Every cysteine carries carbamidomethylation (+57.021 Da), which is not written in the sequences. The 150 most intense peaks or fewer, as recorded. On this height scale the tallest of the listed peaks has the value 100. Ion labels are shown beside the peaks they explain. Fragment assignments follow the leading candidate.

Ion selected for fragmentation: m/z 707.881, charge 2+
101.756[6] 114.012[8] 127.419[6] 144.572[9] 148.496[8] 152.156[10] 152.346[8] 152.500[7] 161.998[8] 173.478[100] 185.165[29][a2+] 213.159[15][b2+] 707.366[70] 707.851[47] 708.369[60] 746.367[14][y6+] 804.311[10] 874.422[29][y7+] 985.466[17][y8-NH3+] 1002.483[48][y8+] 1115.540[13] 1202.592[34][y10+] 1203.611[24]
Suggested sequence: VLSIQQQNEEVK
Confidence in the match: 0.90
Next best: -
Modified residues: none
Theoretical neutral mass: 1413.7464 Da
Share of listed intensity explained: 32%
Source protein: Ribosome biogenesis protein (rei1, B6K4Y2)
Residues: 51-62
Taxon: Schizosaccharomyces japonicus

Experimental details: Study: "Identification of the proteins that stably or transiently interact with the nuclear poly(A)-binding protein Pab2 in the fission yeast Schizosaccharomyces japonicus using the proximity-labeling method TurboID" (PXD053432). Species sampled: Schizosaccharomyces japonicus. The study asks which proteins stably or transiently associate with the nuclear poly(A)-binding protein Pab2 in fission yeast Schizosaccharomyces japonicus, as part of work on Pab2's role in centromeric heterochromatin. Biotinylated proteins from a strain expressing Pab2-TurboID were compared with those from the untagged parental strain. Experimental condition: material: vegetative cells; genotype: parental strain (untagged); treatment: no bait (parental control); extract: streptavidin enrichment of biotinylated proteins. The sample was digested using trypsin. Fragment spectra were generated by HCD and measured on Orbitrap Fusion.